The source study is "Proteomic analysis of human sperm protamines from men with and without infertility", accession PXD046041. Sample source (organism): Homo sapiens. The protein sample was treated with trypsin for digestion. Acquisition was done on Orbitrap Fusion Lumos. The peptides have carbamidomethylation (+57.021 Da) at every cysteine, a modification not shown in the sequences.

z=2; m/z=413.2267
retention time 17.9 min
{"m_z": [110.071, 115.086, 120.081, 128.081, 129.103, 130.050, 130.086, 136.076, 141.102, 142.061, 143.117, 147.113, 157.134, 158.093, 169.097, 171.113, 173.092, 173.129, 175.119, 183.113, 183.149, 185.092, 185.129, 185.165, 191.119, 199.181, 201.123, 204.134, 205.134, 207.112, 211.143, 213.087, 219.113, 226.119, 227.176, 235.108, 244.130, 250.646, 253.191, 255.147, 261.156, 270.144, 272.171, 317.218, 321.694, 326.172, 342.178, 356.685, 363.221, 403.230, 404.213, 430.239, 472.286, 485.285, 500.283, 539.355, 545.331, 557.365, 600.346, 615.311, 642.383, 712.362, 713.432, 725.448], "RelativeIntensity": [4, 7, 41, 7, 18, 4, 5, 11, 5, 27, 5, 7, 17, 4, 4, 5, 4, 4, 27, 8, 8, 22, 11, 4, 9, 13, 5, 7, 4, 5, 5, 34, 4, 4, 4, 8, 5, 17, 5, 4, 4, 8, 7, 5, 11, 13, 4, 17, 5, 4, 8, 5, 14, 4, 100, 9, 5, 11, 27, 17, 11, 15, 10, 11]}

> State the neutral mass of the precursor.
824.439 Da. Working: subtract the proton mass 1.00728 from the m/z, then multiply by 2.

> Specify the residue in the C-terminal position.
That is arginine (R).

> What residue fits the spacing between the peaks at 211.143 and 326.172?
They sit 115.029 apart, and that matches aspartate (D) (residue mass 115.027).

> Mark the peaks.
175.119: y1 +R, 403.230: y3 +LD, 500.283: y4 +P, 250.646: y4(2+), 615.311: y5 +D, 712.362: y6 +P, 356.685: y6(2+), 211.143: b2 +IP, 326.172: b3 +D, 158.093: y1-17, 183.149: a2

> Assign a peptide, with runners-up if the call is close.
IPDPLDR [high]

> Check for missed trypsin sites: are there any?
The peptide contains none.

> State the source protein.
Protein LKAAEAR1 (LKAAEAR1, Q8TD35), residues 167 to 173.

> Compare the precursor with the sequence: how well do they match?
Error -0.4 ppm vs. calculated m/z 413.2269.

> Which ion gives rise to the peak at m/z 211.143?
m/z: 211.143 | Ion: b2 | Description: the first 2 residues (IP), charge 1+